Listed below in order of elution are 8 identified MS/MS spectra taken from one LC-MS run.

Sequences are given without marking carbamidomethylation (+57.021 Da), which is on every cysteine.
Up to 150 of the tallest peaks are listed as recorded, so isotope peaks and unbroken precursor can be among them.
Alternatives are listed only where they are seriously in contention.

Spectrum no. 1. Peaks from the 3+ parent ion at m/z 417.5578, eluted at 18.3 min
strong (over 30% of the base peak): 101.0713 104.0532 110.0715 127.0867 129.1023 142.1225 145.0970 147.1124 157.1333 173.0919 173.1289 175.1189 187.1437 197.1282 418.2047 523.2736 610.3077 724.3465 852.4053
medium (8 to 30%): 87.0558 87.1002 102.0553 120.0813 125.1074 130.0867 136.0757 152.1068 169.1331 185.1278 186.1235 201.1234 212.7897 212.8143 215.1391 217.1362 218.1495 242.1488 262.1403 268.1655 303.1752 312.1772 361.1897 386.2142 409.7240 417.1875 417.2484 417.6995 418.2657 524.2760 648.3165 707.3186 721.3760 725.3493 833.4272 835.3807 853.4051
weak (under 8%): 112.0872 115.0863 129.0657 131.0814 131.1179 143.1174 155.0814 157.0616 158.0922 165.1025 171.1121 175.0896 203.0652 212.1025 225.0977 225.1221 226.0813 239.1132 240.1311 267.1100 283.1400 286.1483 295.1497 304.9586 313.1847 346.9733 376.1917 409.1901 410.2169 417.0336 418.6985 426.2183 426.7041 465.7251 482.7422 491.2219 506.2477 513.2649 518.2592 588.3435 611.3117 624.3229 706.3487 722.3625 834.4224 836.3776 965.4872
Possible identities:
* LTAIQNSPNHR - 0.99
Modified residues: none
Matched intensity: 38%
Cleavages seen: 9 of 10
Taxon: Dreissena polymorpha
Explained peaks:
y1 175.1189
y6 724.3465
y4 523.2736
immonium H 110.0715
a2 187.1437
immonium Q 101.0713
y7 852.4053
y5 610.3077
b2-H2O 197.1282
b2 215.1391
y7-NH3 835.3807
y7 isotope 853.4051
b3-H2O 268.1655
y6 isotope 725.3493
y6-NH3 707.3186
immonium N 87.0558
y4 2+ 262.1403
y4 isotope 524.2760
y2 312.1772
y1-NH3 158.0922
y3 426.2183
immonium R-NH3 112.0872
internal-AIQ 313.1847
y8 965.4872
y7-NH3 isotope 836.3776
y7 2+ 426.7041
y3-NH3 409.1901
y5 isotope 611.3117
y2-NH3 295.1497
y4-NH3 506.2477

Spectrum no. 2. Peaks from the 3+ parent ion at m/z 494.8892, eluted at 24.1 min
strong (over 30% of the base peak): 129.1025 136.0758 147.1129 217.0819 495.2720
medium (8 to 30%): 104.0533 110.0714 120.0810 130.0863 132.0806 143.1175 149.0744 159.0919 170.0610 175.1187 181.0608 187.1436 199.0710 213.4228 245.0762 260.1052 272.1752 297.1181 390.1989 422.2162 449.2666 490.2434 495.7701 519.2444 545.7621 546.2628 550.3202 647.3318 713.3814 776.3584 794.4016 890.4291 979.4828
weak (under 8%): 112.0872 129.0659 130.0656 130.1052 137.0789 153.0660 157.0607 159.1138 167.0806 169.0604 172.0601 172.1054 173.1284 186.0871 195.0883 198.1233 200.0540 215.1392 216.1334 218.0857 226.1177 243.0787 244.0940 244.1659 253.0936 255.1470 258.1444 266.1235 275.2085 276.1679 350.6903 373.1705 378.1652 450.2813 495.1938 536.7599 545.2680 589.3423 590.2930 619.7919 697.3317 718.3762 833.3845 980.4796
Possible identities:
* DEMQGQFKENEK - 0.99
Modified residues: none
Matched intensity: 45%
Cleavages seen: 7 of 11
Taxon: Dreissena polymorpha
Explained peaks:
y1-H2O 129.1025
a2 217.0819
y1 147.1129
immonium M 104.0533
b2 245.0762
y1-NH3 130.0863
y9-NH3 2+ 545.7621
y8 979.4828
y6 794.4016
y9-NH3 2+ isotope 546.2628
y4 519.2444
y5 647.3318
immonium F 120.0810
y8 2+ 490.2434
y3 390.1989
y9-H2O 2+ 545.2680
y8 isotope 980.4796
y2-H2O 258.1444
y10 2+ 619.7919
y2-NH3 2+ 130.0656
y1-H2O isotope 130.1052
y3-NH3 373.1705
a2 isotope 218.0857

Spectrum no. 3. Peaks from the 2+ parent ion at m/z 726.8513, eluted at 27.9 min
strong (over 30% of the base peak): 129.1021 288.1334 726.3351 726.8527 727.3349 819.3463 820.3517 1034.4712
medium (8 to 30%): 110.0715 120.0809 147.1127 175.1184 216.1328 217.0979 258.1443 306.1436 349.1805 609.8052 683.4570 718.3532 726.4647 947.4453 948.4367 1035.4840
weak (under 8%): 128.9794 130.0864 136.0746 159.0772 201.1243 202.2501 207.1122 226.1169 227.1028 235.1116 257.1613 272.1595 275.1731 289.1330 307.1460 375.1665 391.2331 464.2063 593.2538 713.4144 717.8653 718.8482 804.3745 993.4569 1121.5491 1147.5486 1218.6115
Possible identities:
* FSALSKPEEDSSR - 0.99
Modified residues: none
Matched intensity: 59%
Cleavages seen: 9 of 12
Explained peaks:
y7 819.3463
b3-H2O 288.1334
y9 1034.4712
y7 isotope 820.3517
precursor 2+ 726.8527
b3 306.1436
b2-H2O 217.0979
internal-SK 216.1328
y8 947.4453
y1 175.1184
y3 349.1805
immonium F 120.0809
y11 2+ 609.8052
y5 593.2538
y11 1218.6115
b3 isotope 307.1460
b2 235.1116
a2 207.1122
y10 1147.5486
internal-PE 227.1028
internal-SAL 272.1595
y4 464.2063
internal-LS 201.1243
internal-SA 159.0772

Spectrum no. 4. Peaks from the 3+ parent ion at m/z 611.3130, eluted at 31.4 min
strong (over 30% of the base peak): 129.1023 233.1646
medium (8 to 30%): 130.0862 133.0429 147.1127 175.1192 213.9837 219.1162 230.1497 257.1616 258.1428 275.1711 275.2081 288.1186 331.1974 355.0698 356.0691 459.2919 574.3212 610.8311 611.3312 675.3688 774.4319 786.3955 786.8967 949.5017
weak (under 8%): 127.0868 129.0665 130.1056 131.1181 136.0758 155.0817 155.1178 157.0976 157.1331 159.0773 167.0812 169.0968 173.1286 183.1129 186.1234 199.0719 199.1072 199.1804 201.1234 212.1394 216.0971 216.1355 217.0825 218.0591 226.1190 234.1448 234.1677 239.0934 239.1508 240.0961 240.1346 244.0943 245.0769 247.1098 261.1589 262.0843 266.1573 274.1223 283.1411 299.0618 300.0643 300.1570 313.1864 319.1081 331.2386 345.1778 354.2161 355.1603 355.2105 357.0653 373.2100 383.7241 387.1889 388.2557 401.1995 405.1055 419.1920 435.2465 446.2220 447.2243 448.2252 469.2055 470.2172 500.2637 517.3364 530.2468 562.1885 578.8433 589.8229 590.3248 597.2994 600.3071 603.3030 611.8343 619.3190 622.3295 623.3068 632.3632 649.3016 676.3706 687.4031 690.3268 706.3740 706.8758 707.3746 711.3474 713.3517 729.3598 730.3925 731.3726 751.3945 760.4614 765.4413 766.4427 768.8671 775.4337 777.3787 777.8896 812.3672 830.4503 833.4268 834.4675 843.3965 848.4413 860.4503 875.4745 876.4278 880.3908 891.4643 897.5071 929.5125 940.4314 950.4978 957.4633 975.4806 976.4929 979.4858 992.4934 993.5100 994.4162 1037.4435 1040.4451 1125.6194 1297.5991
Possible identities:
* M[Oxidation]VKPGAENNTVTDAIQK - 0.99
Modified residues: oxidation on M1
Matched intensity: 40%
Cleavages seen: 12 of 16
Taxon: Dreissena polymorpha
Explained peaks:
y1-H2O 129.1023
y6 675.3688
y1 147.1127
a2 219.1162
y7 774.4319
y1-NH3 130.0862
y2-NH3 258.1428
y2 275.1711
y5 574.3212
y2-H2O 257.1616
y4 2+ 230.1497
y4 459.2919
internal-TDA 288.1186
b2 247.1098
y1-H2O isotope 130.1056
internal-PGA 226.1190
y7 isotope 775.4337
b9 957.4633
internal-AIQ 313.1864
internal-VTDA 387.1889
y8 875.4745
y6 isotope 676.3706
internal-TDAI 401.1995
y3 388.2557
b7 729.3598
internal-PGAE 355.1603
b9-NH3 940.4314
b6 600.3071
b8 843.3965
internal-PGAEN 469.2055
internal-KPGA 354.2161
b7-H2O 711.3474
b2-CH4SO 183.1129
b9-H2O 2+ 470.2172
internal-DAI 300.1570

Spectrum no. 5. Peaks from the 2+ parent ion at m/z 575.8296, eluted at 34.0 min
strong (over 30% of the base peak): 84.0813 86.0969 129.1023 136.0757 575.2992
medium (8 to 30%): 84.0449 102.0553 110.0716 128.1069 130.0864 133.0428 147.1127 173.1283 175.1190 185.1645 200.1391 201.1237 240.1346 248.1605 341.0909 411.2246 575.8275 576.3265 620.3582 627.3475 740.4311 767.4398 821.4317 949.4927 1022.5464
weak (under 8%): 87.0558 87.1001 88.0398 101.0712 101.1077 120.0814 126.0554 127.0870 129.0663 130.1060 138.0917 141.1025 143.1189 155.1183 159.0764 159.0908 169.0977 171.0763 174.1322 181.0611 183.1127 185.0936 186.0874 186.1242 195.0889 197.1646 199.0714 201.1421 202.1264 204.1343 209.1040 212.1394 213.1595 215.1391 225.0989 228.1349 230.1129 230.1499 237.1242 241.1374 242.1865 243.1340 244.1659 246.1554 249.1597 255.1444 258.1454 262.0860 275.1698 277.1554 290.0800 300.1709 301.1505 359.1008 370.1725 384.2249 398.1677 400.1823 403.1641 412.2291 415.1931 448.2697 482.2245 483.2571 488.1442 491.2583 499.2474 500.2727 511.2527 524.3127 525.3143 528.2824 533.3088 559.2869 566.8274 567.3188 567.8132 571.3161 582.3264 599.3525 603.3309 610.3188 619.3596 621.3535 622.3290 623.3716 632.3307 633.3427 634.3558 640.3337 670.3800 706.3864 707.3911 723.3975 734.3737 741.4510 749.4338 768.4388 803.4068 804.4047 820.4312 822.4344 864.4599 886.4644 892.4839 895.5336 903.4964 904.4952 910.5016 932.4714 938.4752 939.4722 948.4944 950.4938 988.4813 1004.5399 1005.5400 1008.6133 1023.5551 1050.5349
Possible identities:
* KGDNLVLYTK - 0.99
Modified residues: none
Matched intensity: 49%
Cleavages seen: 9 of 9
Taxon: Dreissena polymorpha
Explained peaks:
y1-H2O 129.1023
immonium K-NH3 84.0813
immonium L/I 86.0969
immonium Y 136.0757
y1 147.1127
y2 248.1605
precursor 2+ 575.8275
y1-NH3 130.0864
precursor 2+ isotope 576.3265
b7 740.4311
y3 411.2246
y9 1022.5464
b6 627.3475
y4 524.3127
y2-H2O 230.1499
b8 903.4964
precursor-NH3 2+ 567.3188
a1 101.1077
immonium N 87.0558
y9 isotope 1023.5551
b5 528.2824
immonium D 88.0398
b5-NH3 511.2527
b2 186.1242
y8-NH3 948.4944
y4 isotope 525.3143
y3 isotope 412.2291
b6-NH3 610.3188
y1-H2O isotope 130.1060
y5 623.3716
internal-GDNL 400.1823
b4 415.1931
b4-NH3 398.1677
b3 301.1505
b2-NH3 169.0977
b7-NH3 723.3975
a6 599.3525
b8 isotope 904.4952
b9 isotope 1005.5400
immonium L/I isotope 87.1001
b9 1004.5399
b8-NH3 886.4644
precursor-H2O 2+ 566.8274
Likely co-fragmented peptide: VTGANSPLYAR (2+, m/z 574.81): y1 175.1190, b2 201.1237, y2 246.1554, b3 258.1454, y5 619.3596, y6 706.3864, y7 820.4312

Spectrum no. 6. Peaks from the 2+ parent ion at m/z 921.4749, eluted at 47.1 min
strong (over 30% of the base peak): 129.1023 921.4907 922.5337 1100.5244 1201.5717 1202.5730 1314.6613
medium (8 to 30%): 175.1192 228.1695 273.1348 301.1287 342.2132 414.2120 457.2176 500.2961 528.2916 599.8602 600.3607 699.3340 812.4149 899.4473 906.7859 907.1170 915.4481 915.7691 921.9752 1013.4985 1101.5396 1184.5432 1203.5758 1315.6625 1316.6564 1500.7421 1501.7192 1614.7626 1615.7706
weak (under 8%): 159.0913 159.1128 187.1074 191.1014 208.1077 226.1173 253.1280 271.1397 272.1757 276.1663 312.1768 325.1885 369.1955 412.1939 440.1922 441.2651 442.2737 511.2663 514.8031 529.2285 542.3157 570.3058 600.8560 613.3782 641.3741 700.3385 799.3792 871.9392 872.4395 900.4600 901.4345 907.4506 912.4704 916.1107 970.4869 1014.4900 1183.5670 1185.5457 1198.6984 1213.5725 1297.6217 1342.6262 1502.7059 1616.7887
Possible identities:
* VKNWITSNSLGLCGHR - 0.99
Modified residues: only the fixed ones
Matched intensity: 58%
Cleavages seen: 14 of 15
Taxon: Dreissena polymorpha
Explained peaks:
y11 1201.5717
y11 isotope 1202.5730
y12 1314.6613
y10 1100.5244
y12 isotope 1315.6625
y1 175.1192
internal-NW 301.1287
y13 1500.7421
b3 342.2132
y8 899.4473
y9 1013.4985
y6 699.3340
y11 2nd isotope 1203.5758
internal-NW-CO 273.1348
y14 1614.7626
internal-NWI 414.2120
y14 isotope 1615.7706
b2 228.1695
y12 2nd isotope 1316.6564
y11-NH3 1184.5432
y7 812.4149
b4 528.2916
a4 500.2961
y4 529.2285
y12-NH3 1297.6217
y6 isotope 700.3385
b4-NH3 511.2663
y3 369.1955
a5 613.3782
y15 2+ 871.9392
y15 2+ isotope 872.4395
immonium W 159.0913
y11-NH3 isotope 1185.5457
precursor-H2O 2+ 912.4704
y11-H2O 1183.5670
b5 641.3741
y2 312.1768
y14-NH3 2+ 799.3792
b3-NH3 325.1885

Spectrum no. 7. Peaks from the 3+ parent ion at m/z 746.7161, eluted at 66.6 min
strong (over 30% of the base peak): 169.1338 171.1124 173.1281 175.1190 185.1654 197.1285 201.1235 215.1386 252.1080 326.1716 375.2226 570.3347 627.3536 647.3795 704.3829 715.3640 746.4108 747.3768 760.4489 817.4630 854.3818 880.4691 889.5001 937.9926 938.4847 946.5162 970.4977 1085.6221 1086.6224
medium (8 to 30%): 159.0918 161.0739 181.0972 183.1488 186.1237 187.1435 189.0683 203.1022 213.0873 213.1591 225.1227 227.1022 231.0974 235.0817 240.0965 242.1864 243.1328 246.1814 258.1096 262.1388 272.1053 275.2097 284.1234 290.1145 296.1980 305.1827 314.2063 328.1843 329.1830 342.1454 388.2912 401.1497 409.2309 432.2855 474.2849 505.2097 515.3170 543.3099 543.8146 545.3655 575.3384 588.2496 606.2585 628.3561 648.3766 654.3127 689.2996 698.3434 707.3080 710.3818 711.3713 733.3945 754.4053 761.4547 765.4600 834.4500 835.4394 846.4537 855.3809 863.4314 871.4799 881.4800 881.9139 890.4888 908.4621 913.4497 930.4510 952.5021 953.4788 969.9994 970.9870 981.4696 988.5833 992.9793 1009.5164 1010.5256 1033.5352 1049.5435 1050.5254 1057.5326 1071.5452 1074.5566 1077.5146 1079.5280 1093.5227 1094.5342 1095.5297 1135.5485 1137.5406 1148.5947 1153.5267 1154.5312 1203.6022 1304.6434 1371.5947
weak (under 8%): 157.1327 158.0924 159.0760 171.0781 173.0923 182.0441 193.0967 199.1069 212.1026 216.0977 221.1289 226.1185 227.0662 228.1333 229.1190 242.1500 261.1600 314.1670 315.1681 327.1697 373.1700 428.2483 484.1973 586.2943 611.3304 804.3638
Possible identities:
* IGEPPM[Oxidation]YTTFPVEIGSDIKK - 0.90
Modified residues: oxidation on M6
Matched intensity: 17%
Cleavages seen: 10 of 19
Taxon: Dreissena polymorpha
Explained peaks:
y6 647.3795
y10 1085.6221
y8 889.5001
b2 171.1124
y7 760.4489
y10 isotope 1086.6224
y8-H2O 871.4799
b10 1153.5267
y3 388.2912
y10 2+ 543.3099
y2 275.2097
y10 2+ isotope 543.8146
y9 988.5833
y17 2+ 969.9994
y7 isotope 761.4547
b10 isotope 1154.5312
b7 804.3638

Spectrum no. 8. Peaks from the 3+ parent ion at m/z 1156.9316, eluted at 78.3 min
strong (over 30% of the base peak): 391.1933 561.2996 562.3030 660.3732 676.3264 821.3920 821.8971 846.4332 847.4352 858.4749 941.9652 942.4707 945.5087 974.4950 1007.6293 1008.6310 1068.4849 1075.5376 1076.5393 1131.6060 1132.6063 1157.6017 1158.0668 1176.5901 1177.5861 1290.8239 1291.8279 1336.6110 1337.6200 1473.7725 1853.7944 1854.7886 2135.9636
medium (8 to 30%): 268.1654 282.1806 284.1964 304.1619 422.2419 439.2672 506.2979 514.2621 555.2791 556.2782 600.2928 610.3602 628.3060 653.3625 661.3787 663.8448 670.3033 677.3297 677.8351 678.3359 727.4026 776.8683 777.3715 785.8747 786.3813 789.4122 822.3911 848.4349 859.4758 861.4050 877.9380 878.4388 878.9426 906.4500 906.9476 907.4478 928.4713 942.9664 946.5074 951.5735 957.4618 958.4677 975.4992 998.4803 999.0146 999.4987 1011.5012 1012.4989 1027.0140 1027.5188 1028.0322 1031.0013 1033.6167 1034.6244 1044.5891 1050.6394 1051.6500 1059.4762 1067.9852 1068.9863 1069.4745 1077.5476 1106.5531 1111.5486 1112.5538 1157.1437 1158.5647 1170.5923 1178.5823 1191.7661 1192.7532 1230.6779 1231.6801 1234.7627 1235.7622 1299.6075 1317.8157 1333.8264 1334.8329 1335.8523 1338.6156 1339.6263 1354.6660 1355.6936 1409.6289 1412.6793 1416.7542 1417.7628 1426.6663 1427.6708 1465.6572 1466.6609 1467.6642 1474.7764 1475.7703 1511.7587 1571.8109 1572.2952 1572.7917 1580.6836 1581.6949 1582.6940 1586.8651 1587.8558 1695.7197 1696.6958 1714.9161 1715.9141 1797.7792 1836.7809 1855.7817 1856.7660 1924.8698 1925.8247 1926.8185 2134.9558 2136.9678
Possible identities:
* RQSPMFNHLSGVSEAIGALGWVSVSPTPGPYVK - 0.98
Modified residues: none
Matched intensity: 32%
Cleavages seen: 18 of 32
Taxon: Dreissena polymorpha
Explained peaks:
y6 660.3732
b15 2+ 821.3920
y11 1131.6060
b15 2+ isotope 821.8971
y14 1473.7725
y9 945.5087
y8 858.4749
b18 2+ isotope 942.4707
y11 isotope 1132.6063
b18 2+ 941.9652
y14 isotope 1474.7764
y12 1230.6779
b17 2+ isotope 906.9476
b17 2+ 906.4500
b14 2+ 785.8747
b14 2+ isotope 786.3813
b9 1111.5486
y12 isotope 1231.6801
y6 isotope 661.3787
b18 2+ 2nd isotope 942.9664
b16 2+ isotope 878.4388
y17 1714.9161
b16 2+ 877.9380
y9 isotope 946.5074
y17 isotope 1715.9141
b20 2+ isotope 1027.5188
y15 1586.8651
b7 861.4050
b17 2+ 2nd isotope 907.4478
y8 isotope 859.4758
b11 2+ 628.3060
y13 1416.7542
b14-NH3 2+ 777.3715
y14 2nd isotope 1475.7703
b14-H2O 2+ 776.8683
b9 isotope 1112.5538
y15 isotope 1587.8558
b20 2+ 1027.0140
b16 2+ 2nd isotope 878.9426
y4 506.2979
y9-NH3 928.4713
b12 1354.6660
y13 isotope 1417.7628
b5 600.2928

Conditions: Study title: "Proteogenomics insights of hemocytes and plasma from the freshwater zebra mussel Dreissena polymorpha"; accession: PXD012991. Species sampled: Dreissena polymorpha. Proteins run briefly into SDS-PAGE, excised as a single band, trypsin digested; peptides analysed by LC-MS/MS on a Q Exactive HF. Proteins were cut into peptides with trypsin.